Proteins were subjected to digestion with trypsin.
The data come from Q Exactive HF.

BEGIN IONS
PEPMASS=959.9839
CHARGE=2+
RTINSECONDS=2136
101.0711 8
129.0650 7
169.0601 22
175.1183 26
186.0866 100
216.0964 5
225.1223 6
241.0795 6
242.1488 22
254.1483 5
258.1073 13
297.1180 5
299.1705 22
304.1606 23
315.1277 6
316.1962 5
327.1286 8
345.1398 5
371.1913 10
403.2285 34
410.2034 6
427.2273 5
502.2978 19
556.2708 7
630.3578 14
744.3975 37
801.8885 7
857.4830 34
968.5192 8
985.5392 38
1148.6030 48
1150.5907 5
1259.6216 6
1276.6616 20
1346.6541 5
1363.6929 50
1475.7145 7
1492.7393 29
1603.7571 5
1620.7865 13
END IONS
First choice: GQIQESQYQLNQVVER, firm
PTMs: none | Molecular formula: C81H131N25O29 | Calculated mass: 1917.9545 Da | Bonds covered: 14 of 15 | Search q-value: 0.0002 | Measured neutral mass: 1917.953 Da
Annotated peaks:
mz,ion
186.0866,b2
1363.6929,y11
1148.6030,y9
985.5392,y8
744.3975,y6
857.4830,y7
403.2285,y3
1492.7393,y12
175.1183,y1
304.1606,y2
169.0601,b2-NH3
299.1705,b3
242.1488,int(QI)
1276.6616,y10
502.2978,y4
630.3578,y5
258.1073,int(QE)
1620.7865,y13
371.1913,int(IQE)
101.0711,immonium Q
327.1286,int(QES-H2O)
968.5192,y8-NH3
801.8885,y13-H2O^2+
556.2708,b5
1475.7145,y12-NH3
410.2034,b4-NH3
216.0964,int(SQ)
1603.7571,y13-NH3
1346.6541,y11-NH3
345.1398,int(QES)
427.2273,b4